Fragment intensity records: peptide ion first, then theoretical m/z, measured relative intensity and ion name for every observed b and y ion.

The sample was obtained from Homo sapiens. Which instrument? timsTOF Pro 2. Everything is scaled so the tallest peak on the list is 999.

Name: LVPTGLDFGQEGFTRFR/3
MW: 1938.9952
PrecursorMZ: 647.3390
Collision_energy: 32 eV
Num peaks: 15
392.217 428 y6 2+
456.738 247 y7 2+
549.278 190 y9 2+
579.336 285 y4
622.812 533 y10 2+
680.326 628 y11 2+
726.405 323 y5
736.868 285 y12 2+
765.378 438 y13 2+
783.426 228 y6
815.902 999 y14 2+
843.461 590 b8
864.429 504 y15 2+
912.469 114 y7
1097.549 257 y9

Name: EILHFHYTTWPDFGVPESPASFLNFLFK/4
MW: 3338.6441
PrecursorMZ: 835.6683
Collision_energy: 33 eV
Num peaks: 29
407.265 526 y3
464.768 145 y7 2+
470.737 579 b7 2+
493.277 289 b4
554.334 276 y4
571.785 802 b9 2+
592.329 736 y10 2+
635.845 880 y11 2+
640.345 986 b5
664.825 986 b10 2+
668.377 342 y5
748.893 552 y13 2+
770.865 815 b12 2+
781.461 145 y6
844.399 749 b13 2+
872.910 999 b14 2+
922.444 473 b15 2+
928.529 460 y7
1006.512 421 y18 2+
1015.561 644 y8
1041.515 263 b8
1079.007 302 b18 2+
1086.598 131 y9
1183.651 302 y10
1270.683 158 y11
1328.642 131 b10
1393.666 368 b24 2+
1496.778 605 y13
1652.868 171 y15

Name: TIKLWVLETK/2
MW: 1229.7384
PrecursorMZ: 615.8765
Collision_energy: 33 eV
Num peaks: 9
377.203 235 y3
456.318 470 b4
490.287 411 y4
589.356 215 y5
741.466 431 b6
775.435 215 y6
854.550 627 b7
888.519 999 y7
1016.614 646 y8

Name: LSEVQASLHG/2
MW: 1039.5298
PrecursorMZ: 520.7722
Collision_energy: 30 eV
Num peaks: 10
213.098 478 y2
326.182 310 y3
330.166 62 b3
413.214 999 y4
484.251 434 y5
612.310 316 y6
711.378 490 y7
715.362 62 b7
840.421 304 y8
927.453 310 y9

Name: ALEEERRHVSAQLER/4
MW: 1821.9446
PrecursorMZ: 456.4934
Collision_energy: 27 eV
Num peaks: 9
175.119 247 y1
304.162 281 y2
417.246 999 y3
470.254 539 y8 2+
560.797 494 b9 2+
616.341 483 y5
626.355 314 y10 2+
703.373 460 y6
802.442 618 y7

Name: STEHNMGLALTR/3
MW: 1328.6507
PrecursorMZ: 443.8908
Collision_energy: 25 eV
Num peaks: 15
276.167 126 y2
379.150 170 b7 2+
389.251 383 y3
455.188 276 b4
460.288 999 y4
506.771 242 y9 2+
569.231 204 b5
573.372 53 y5
630.393 519 y6
700.272 116 b6
757.293 53 b7
761.434 102 y7
870.377 63 b8
875.477 121 y8
941.415 335 b9

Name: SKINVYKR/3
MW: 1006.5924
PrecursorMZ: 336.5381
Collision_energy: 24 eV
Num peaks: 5
303.214 356 y2
443.261 610 b4
466.277 999 y3
565.346 440 y4
679.389 880 y5

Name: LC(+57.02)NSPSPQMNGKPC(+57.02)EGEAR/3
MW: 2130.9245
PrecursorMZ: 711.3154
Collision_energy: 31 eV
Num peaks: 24
274.122 470 b2
388.165 264 b3
409.677 382 y7 2+
432.220 118 y4
475.197 578 b4
502.235 98 y9 2+
559.256 411 y10 2+
561.263 304 y5
572.250 401 b5
657.800 519 b12 2+
659.282 196 b6
688.806 127 y12 2+
706.326 362 b13 2+
721.293 206 y6
737.332 862 y13 2+
818.346 333 y7
829.375 999 y15 2+
872.891 548 y16 2+
884.393 98 b8
929.912 392 y17 2+
1003.463 245 y9
1015.434 118 b9
1117.505 118 y10
1473.657 215 y13

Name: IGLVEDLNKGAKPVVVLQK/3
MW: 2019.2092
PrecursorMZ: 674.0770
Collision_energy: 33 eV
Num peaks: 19
284.197 392 b3
388.255 80 y3
391.760 408 y7 2+
455.808 999 y8 2+
512.308 527 b5
586.392 200 y5
619.859 392 b12 2+
640.906 671 y12 2+
697.448 168 y13 2+
754.962 408 y14 2+
767.454 184 b15 2+
782.513 352 y7
816.988 424 b16 2+
819.483 224 y15 2+
854.462 104 b8
869.017 192 y16 2+
925.559 256 y17 2+
954.070 416 y18 2+
1038.667 288 y10

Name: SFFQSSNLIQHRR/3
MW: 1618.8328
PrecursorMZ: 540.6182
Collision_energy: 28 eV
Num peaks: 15
235.108 315 b2
355.214 320 y5 2+
382.176 50 b3
468.279 115 y3
468.778 125 y7 2+
512.294 365 y8 2+
555.810 430 y9 2+
619.839 999 y10 2+
684.299 55 b6
693.373 779 y11 2+
766.908 60 y12 2+
798.342 50 b7
822.506 250 y6
1023.581 160 y8
1110.613 115 y9

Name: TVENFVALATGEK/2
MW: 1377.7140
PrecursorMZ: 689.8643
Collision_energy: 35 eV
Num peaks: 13
201.123 654 b2
333.177 488 y3
434.225 309 y4
505.262 535 y5
591.277 452 b5
618.346 500 y6
689.383 131 y7
761.383 523 b7
788.451 321 y8
935.520 309 y9
945.504 999 b9
1049.563 595 y10
1178.605 416 y11

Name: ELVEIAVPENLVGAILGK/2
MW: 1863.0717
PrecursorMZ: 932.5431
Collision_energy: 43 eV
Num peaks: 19
243.134 335 b2
317.218 139 y3
342.202 312 b3
430.302 133 y4
471.245 803 b4
501.340 318 y5
558.361 139 y6
584.329 156 b5
655.366 410 b6
657.429 173 y7
754.435 519 b7
770.513 133 y8
1013.599 58 y10
1110.652 999 y11
1207.657 323 b11
1209.720 243 y12
1280.757 75 y13
1393.841 121 y14
1522.884 144 y15

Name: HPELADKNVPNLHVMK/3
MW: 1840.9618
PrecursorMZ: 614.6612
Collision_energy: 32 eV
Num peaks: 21
278.153 507 y2
377.222 637 y3
419.734 507 y7 2+
453.227 652 b8 2+
469.268 594 y8 2+
477.246 174 b4
502.762 333 b9 2+
514.281 999 y4
548.283 478 b5
551.288 174 b10 2+
627.365 782 y5
663.310 724 b6
664.852 319 b12 2+
683.369 174 y12 2+
733.381 174 b13 2+
741.408 348 y6
791.405 739 b7
804.432 333 y14 2+
838.460 927 y7
848.435 159 b15 2+
937.529 145 y8

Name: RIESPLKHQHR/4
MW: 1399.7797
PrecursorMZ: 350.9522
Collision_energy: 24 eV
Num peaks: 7
270.192 609 b2
312.178 187 y2
399.235 328 b3
440.236 734 y3
566.305 343 y9 2+
577.295 999 y4
705.390 421 y5